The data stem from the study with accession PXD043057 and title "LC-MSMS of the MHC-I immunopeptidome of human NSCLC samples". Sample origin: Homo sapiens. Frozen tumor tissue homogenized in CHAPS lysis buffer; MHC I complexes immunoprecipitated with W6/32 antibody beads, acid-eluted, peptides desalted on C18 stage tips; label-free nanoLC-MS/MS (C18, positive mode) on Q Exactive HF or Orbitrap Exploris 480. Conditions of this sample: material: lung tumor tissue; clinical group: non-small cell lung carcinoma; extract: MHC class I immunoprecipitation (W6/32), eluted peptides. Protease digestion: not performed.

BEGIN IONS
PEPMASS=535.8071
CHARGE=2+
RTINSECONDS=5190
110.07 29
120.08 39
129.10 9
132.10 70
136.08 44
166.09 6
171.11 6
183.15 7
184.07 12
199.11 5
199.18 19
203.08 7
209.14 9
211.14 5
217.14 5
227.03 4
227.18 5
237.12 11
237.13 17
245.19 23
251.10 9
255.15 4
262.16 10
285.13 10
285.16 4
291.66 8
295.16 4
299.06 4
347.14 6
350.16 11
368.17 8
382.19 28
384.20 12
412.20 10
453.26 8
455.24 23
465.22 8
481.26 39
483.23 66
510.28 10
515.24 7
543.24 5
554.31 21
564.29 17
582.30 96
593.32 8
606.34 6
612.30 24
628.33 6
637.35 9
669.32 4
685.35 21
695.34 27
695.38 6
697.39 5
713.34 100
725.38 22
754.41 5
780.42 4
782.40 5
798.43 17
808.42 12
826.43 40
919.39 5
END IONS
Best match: TPFHVMLLI
Certainty: 99%
PTMs: none
Molecular formula: C52H83N11O11S
Monoisotopic mass: 1069.5994 Da
Bonds covered: 6 of 8
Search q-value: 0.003
Source protein: G-protein coupled receptor 65 (GPR65, Q8IYL9)
Position in protein: 240-248
Organism: Homo sapiens
Stretches of unproven order: T1-P2, F3-H4
What each peak is:
713.34  b6
582.30  b5
132.10  y1
483.23  b4
826.43  b7
481.26  internal PFHV
120.08  Imm-F
110.07  Imm-H
382.19  internal PFH
695.34  b6-18
612.30  internal PFHVM
245.19  y2
455.24  a4
725.38  internal PFHVML
685.35  a6
554.31  a5
798.43  a7
237.13  internal HV
564.29  b5-18
808.42  b7-18
384.20  internal FHV
285.13  internal FH
209.14  internal HV-28
368.17  internal HVM
291.66  b5^2
465.22  b4-18
515.24  internal FHVM
171.11  a2
227.18  y2-18
199.11  b2